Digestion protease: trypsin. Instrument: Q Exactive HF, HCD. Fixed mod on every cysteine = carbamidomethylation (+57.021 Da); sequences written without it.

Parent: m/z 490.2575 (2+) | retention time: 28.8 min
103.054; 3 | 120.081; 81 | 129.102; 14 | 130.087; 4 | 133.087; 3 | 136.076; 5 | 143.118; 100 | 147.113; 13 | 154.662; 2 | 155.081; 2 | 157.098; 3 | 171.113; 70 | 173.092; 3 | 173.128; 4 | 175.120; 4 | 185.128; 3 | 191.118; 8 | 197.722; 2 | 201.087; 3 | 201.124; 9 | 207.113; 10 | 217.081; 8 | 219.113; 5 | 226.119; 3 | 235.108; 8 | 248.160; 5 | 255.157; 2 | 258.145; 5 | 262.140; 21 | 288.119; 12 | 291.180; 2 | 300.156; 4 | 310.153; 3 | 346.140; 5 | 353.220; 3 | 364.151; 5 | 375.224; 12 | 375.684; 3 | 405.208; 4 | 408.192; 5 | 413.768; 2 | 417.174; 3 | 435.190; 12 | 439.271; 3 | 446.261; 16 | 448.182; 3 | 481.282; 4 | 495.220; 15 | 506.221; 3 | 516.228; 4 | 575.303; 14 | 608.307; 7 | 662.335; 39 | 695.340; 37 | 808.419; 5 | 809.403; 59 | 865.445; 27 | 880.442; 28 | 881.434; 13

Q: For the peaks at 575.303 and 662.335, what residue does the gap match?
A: A difference of 87.032 is observed; it matches serine (S), residue mass 87.032.

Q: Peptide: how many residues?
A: Residues: 9.

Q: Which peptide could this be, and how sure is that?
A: {"VAFSEALDK": "high, 99%"}

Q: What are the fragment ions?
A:
143.118,a2
120.081,imm F
171.113,b2
809.403,y7
662.335,y6
880.442,y8
262.140,y2
446.261,y4
129.102,y1-H2O
575.303,y5
147.113,y1
375.224,y3
435.190,internal AFSE
288.119,internal SEA
207.113,internal FS-CO
191.118,internal AF-CO
217.081,internal SE
235.108,internal FS
346.140,internal FSE-H2O
364.151,internal FSE
219.113,internal AF
130.087,y1-NH3
300.156,internal ALD
185.128,internal AL
201.087,internal EA
173.092,internal EA-CO

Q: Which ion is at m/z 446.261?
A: Peak at m/z 446.261, assigned y4: the last 4 residues (ALDK), charge 1+.

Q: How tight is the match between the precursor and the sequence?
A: The calculated m/z equals 490.2584; accordingly, the error equals -1.8 ppm.